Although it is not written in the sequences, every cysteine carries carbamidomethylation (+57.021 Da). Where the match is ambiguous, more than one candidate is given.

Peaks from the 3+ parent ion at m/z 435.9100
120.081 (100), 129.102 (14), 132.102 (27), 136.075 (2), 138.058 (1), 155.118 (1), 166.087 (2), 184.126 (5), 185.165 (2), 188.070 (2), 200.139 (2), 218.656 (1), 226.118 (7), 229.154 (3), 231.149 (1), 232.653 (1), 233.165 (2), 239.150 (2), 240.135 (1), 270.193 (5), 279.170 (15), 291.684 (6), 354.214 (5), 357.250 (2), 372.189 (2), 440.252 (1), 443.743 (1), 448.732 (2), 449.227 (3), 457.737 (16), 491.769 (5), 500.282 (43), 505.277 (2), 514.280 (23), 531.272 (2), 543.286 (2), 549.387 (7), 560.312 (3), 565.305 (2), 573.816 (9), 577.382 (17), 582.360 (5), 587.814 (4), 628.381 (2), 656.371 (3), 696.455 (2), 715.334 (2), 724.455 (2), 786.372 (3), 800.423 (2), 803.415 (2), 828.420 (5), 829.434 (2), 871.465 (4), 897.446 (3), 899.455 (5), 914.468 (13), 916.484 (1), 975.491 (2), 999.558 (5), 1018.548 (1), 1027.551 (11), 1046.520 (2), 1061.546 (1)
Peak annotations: 132.102 y1, 279.170 y2, 200.139 b2, 372.189 b4, 914.468 b9, 457.737 b9(2+), 1027.551 b10, 514.280 b10(2+), 587.814 b11(2+), 239.150 b3-18, 240.135 b3-17, 120.081 b3-18(2+), 897.446 b9-17, 448.732 b9-18(2+), 449.227 b9-17(2+), 505.277 b10-18(2+), 999.558 a10, 270.193 int LR
Best match: KAGDLRDTGIFL
Confidence: 0.90
PTMs: none
Mass error: -0.5 ppm
Matched intensity: 54%
Cleavages seen: 5 of 11
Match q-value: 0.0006
From protein: X-ray repair cross-complementing protein 6 (XRCC6, P12956)
Residues: 189-200
Species: Homo sapiens
Observed mass: 1304.708 Da
Specificity: one end was not made by the enzyme
Order not shown by the fragments: K1-A2, G3-D4, L5-G9

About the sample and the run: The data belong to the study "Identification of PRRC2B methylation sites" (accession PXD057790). The sample derives from Homo sapiens. The sample: strain: HEK 293T; extract: chymotrypsin digest. Enzyme used for proteolysis: chymotrypsin. Recorded with HCD fragmentation (instrument: Q Exactive).